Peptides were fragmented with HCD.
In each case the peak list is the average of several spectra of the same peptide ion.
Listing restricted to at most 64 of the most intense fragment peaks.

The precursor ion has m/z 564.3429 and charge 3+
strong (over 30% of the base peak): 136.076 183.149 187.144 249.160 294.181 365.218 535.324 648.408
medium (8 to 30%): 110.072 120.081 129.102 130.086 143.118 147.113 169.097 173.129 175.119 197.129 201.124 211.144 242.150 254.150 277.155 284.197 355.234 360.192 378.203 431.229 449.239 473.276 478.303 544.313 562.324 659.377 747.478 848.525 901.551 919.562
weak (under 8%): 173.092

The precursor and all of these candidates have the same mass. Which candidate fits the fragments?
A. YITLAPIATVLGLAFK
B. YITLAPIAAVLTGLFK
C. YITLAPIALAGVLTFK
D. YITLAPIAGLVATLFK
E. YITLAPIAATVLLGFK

It's A: YITLAPIATVLGLAFK. Matching the b and y ions to the spectrum gives 13 for A, 8 for B, 8 for C, 8 for D and 8 for E.

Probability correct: 99%
Ions assigned: immonium F (120.081), y1-H2O (129.102), y1-NH3 (130.086), immonium Y (136.076), y1 (147.113), internal AP (169.097), internal AT (173.092), internal TV-CO (173.129), internal PI-CO (183.149), internal TV (201.124), internal PI (211.144), internal GLA (242.150), a2 (249.160), b2 (277.155), internal LGL (284.197), y2 (294.181), internal LGLA (355.234), b3-H2O (360.192), y3 (365.218), b3 (378.203), b4-H2O (473.276), y4 (478.303), y5 (535.324), b5-H2O (544.313), b5 (562.324), y6 (648.408), b6 (659.377), y7 (747.478), y8 (848.525), y9-H2O (901.551), y9 (919.562)